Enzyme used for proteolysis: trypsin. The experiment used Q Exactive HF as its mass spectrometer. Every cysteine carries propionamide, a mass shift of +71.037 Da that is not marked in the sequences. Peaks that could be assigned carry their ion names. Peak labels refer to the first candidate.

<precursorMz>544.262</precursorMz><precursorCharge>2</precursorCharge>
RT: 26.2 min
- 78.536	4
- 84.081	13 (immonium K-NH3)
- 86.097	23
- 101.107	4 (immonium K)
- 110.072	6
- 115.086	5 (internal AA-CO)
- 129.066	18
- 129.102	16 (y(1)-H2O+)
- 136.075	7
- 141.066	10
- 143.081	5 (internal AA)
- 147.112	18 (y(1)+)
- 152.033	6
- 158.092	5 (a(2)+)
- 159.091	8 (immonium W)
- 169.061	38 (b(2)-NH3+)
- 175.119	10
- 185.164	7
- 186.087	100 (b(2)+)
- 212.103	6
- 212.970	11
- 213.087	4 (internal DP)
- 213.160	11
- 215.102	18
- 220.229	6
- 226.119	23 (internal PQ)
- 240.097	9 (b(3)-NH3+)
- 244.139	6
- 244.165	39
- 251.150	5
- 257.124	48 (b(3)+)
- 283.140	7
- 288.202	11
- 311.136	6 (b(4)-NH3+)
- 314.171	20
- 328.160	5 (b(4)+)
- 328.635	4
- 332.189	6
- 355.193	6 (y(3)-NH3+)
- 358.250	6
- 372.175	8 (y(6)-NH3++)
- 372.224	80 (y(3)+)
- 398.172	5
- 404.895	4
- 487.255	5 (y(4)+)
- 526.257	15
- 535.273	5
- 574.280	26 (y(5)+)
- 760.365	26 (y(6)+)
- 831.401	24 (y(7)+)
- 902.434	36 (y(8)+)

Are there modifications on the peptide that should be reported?
No.

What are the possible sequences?
GQAAWSDPQK
Probability correct: 0.99

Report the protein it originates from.
L-xylulose reductase (DCXR, Q1JP75), residues 187 to 196.

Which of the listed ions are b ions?
b2, b3 and b4.